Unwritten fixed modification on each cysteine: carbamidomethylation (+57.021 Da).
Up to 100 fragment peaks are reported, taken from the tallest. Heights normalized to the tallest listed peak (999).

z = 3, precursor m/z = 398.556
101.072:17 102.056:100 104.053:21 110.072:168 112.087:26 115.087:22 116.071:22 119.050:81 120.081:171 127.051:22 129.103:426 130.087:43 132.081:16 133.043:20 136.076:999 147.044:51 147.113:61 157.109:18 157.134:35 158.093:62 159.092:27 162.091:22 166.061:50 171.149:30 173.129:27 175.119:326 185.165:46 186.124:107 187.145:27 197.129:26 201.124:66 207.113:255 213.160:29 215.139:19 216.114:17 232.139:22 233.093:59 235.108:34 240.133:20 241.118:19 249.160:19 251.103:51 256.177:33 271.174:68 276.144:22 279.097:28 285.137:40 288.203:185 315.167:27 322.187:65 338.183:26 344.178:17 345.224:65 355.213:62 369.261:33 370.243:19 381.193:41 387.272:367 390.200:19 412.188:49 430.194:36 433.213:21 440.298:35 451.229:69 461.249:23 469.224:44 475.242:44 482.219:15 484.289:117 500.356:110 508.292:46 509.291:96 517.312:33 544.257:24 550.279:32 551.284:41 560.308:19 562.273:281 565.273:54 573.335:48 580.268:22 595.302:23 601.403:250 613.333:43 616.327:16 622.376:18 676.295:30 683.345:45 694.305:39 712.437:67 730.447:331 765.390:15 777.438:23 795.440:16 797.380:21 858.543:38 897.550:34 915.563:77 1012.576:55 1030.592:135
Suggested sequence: YDGKETIVLR
Confidence: 0.99
PTMs: none | Calculated mass: 1192.6452 Da | Source protein: Aminopeptidase (Tb03.48K5.390, Q582Q6) | Location: 36-45 | Protein's organism: Trypanosoma brucei | Observed mass: 1192.646 Da | Residues whose order the peaks leave open: none
Peak identities:
m/z 102.056: E immonium
m/z 112.087: R-NH3 immonium
m/z 136.076: Y immonium
m/z 157.109: y1-H2O
m/z 158.093: y1-NH3
m/z 175.119: y1
m/z 185.165: internal IV-CO
m/z 186.124: internal GK
m/z 187.145: internal TI-CO
m/z 197.129: internal TI-H2O
m/z 213.160: internal IV
m/z 215.139: internal TI
m/z 251.103: a2
m/z 271.174: y2-NH3
m/z 279.097: b2
m/z 288.203: y2
m/z 315.167: internal GKE
m/z 369.261: y3-H2O
m/z 370.243: y3-NH3
m/z 387.272: y3
m/z 430.194: internal DGKE
m/z 500.356: y4
m/z 601.403: y5
m/z 676.295: b6-H2O
m/z 694.305: b6
m/z 712.437: y6-H2O
m/z 730.447: y6
m/z 858.543: y7
m/z 897.550: y8-H2O
m/z 915.563: y8
m/z 1012.576: y9-H2O
m/z 1030.592: y9

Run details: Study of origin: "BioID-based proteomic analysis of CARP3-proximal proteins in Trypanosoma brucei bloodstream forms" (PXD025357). Sample: Trypanosoma brucei. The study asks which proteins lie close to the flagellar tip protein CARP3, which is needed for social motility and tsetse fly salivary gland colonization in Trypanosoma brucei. Experimental condition: material: cells; time: bloodstream form. Protease: trypsin. Instrument for these spectra: Q Exactive. The software merged each recognised isotope cluster into one peak at charge 1.